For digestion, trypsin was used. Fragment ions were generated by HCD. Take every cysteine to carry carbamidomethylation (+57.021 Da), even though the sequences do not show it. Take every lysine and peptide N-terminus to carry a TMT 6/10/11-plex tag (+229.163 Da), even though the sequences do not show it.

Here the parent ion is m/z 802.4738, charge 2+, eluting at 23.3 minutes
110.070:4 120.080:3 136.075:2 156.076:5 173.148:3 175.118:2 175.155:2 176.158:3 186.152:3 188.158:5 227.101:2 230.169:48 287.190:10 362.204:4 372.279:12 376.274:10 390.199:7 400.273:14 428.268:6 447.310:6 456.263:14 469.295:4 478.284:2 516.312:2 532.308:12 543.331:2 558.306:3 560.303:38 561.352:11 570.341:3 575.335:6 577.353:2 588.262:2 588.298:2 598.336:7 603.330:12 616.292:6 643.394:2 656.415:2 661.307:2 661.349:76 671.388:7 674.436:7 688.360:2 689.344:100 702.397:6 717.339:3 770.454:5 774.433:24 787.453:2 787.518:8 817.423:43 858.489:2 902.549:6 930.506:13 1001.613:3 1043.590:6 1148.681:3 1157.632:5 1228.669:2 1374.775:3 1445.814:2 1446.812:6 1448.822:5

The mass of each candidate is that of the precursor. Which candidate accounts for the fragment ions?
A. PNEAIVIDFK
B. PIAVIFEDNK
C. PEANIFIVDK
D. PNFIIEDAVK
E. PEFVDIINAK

Answer: E, PEFVDIINAK.

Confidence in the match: near certain, 99%
Interpreted peaks:
120.080,imm(F)
230.169,whole tag
376.274,y1
428.268,a2
447.310,y2
456.263,b2
561.352,y3
575.335,a3
603.330,b3
674.436,y4
702.397,b4
787.518,y5
817.423,b5
902.549,y6
930.506,b6
1001.613,y7
1043.590,b7
1148.681,y8
1157.632,b8
1228.669,b9